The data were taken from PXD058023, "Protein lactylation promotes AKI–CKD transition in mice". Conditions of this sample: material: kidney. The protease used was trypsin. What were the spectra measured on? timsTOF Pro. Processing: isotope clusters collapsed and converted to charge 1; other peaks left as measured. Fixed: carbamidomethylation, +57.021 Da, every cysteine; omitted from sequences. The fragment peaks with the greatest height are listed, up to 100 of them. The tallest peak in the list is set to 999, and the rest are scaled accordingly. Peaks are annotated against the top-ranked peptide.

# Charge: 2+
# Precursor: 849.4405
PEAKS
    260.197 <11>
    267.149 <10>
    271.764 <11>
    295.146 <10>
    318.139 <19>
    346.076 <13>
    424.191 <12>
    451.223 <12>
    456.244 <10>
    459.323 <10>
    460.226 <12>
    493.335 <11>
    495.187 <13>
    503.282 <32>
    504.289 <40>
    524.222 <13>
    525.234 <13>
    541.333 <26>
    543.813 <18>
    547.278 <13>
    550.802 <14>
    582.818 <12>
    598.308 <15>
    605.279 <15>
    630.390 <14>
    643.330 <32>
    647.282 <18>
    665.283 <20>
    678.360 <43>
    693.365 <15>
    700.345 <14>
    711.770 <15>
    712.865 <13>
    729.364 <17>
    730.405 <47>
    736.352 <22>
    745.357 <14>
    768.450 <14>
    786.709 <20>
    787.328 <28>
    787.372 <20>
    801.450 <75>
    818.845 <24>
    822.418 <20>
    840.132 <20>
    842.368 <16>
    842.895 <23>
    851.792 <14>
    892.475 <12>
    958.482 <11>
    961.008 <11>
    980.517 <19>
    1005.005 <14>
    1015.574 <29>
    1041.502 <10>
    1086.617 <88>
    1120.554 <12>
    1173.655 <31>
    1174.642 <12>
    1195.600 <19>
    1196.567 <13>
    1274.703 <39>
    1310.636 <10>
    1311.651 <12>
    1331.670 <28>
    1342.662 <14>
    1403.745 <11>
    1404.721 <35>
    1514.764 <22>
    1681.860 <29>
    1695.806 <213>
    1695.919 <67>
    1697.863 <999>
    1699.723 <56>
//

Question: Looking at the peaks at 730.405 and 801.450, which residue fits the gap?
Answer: The gap is 71.045, which matches alanine (A), residue mass 71.037.

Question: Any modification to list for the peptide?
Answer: Yes (hydroxyisobutyrylation on K7).

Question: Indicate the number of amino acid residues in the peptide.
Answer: Length: 14 residues.

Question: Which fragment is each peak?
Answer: {"y4+": 503.282, "y6+ +NI": 730.405, "y7+ +A": 801.450, "y8+ +K[+86.0368]": 1015.574, "y9+ +A": 1086.617, "y9++": 543.813, "y10+ +S": 1173.655, "y11+ +T": 1274.703, "y12+ +E": 1403.745, "b2+ +FF": 295.146, "b3+ +E": 424.191, "b4+ +T": 525.234, "b10+": 1195.600, "b10++": 598.308, "y12-H2O++": 693.365, "b6-H2O+": 665.283, "b12-H2O+": 1404.721, "a2+": 267.149}

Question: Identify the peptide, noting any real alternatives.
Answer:
1. FFETSAK[+86.0368]ANINIEK: 0.90

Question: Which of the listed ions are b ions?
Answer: b2, b3, b4 and b10.

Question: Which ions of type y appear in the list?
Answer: y4, y6, y7, y8, y9, y10, y11 and y12.

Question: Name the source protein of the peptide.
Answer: Ras-related protein Rab-10 (Rab10, P61027), residues 148 to 161.